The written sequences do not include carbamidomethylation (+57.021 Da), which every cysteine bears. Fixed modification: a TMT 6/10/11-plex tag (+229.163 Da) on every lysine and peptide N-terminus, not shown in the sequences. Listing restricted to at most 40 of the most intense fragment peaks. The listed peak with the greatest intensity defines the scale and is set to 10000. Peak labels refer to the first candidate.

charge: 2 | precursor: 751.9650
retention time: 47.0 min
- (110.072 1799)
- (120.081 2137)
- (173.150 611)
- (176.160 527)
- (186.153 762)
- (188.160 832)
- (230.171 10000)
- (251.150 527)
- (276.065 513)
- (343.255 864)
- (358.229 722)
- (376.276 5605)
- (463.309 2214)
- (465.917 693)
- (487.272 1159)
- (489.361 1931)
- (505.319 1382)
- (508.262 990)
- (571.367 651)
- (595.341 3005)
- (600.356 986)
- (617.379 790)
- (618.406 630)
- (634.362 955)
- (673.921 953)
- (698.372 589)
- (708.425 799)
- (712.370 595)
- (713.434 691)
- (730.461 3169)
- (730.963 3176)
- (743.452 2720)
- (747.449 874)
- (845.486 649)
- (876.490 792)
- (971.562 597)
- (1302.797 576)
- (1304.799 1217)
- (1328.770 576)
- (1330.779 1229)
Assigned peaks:
376.276 → y1 +K
463.309 → y2 +S
358.229 → b1 +Q
487.272 → b2 +E
600.356 → b3 +I
713.434 → b4 +I
743.452 → precursor-NH3^2
230.171 → tag ion
Potential peptides: {"QEIIVLDSK": "99%"}
Modifications: only the fixed ones | Theoretical neutral mass: 1501.9121 Da | Intensity explained: 41% | Backbone bonds with an ion: 6 of 8 | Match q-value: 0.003 | From protein: FH1/FH2 domain-containing protein 3 (Fhod3, Q76LL6) | Position in protein: 1112-1120 | Organism: Mus musculus | Measured neutral mass: 1501.915 Da

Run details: organism=Mus musculus. Proteins were cut into peptides with trypsin. Measured on Q Exactive (HCD).